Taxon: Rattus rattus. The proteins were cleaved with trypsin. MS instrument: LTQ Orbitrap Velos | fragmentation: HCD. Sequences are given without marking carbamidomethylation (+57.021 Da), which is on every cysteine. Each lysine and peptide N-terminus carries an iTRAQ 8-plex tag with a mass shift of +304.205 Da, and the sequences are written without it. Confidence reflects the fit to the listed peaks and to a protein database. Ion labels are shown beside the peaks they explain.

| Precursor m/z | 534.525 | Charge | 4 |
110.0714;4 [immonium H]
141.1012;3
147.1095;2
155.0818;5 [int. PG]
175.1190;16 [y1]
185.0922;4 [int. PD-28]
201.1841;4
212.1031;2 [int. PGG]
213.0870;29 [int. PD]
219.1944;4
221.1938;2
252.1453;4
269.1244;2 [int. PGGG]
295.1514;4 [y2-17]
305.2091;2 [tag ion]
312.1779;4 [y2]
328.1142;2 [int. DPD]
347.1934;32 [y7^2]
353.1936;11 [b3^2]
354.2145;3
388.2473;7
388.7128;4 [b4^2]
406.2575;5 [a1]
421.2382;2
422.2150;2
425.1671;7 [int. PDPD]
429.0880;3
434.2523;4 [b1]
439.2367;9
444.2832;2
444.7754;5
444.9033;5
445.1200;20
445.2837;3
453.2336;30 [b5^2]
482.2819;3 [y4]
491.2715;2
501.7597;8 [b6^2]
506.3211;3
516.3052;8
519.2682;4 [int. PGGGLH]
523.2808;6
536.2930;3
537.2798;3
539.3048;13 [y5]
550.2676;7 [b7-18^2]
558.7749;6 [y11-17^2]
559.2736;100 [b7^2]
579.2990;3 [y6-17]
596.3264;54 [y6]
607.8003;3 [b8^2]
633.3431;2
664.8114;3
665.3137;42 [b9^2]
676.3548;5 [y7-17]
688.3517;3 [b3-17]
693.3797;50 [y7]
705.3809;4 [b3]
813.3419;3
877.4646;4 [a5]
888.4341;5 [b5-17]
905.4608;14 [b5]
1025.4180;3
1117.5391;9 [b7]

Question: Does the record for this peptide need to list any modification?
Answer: None.

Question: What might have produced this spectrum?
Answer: ERDAEPDPDLPGGGLHR
Reliability: 99%

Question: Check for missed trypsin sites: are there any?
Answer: 1 missed, following R2.

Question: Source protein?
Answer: Zinc finger protein 593 (Zfp593, F7FMG9, Rattus norvegicus), residues 136 to 152; number of other genes with the same peptide: 1.